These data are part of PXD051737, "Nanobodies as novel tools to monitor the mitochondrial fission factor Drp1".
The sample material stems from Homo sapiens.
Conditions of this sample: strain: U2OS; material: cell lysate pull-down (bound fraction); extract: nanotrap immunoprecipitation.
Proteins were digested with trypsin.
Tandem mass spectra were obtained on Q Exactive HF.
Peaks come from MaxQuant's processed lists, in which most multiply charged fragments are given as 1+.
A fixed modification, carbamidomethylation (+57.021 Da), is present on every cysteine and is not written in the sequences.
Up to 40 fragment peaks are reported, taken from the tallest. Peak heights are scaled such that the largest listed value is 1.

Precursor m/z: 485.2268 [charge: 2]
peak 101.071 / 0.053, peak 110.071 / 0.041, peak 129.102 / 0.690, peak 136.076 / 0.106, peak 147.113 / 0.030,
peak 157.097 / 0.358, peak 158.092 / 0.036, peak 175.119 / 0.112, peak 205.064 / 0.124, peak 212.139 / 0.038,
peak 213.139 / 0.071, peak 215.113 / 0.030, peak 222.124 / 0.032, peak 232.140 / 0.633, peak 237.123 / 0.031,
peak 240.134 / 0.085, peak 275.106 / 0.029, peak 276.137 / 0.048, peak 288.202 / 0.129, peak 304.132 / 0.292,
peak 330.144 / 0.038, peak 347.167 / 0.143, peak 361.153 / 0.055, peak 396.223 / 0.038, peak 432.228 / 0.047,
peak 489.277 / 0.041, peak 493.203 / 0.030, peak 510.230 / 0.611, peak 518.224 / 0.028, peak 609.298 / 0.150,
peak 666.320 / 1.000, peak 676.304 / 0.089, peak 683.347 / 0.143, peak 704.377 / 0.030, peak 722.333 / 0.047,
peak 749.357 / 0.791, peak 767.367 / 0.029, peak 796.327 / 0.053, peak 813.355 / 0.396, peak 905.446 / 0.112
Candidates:
1) GVM(ox)GVYDGR (prob. 0.99)
Mods: oxidation on M3; Chemical formula: C40H64N12O14S; Calculated monoisotopic mass: 968.4386 Da; Precursor error: +0.5 ppm; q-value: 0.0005; Protein's organism: Homo sapiens; Precursor neutral mass: 968.439 Da; Termini: one end was not made by the enzyme; Residues the ladder does not order: G1-V2
Ions assigned: 175.119 y1+ | 232.140 y2+ | 347.167 y3+ | 510.230 y4+ | 609.298 y5+ | 666.320 y6+ | 813.355 y7+ | 157.097 b2+ | 304.132 b3+ | 361.153 b4+ | 158.092 y1-NH3+ | 215.113 y2-NH3+ | 330.144 y3-NH3+ | 493.203 y4-NH3+ | 749.357 y7-CH4SO+ | 796.327 y7-NH3+ | 240.134 b3-CH4SO+ | 396.223 b5-CH4SO+ | 129.102 a2+ | 276.137 a3+ | 205.064 internal M(ox)G | 136.076 imm Y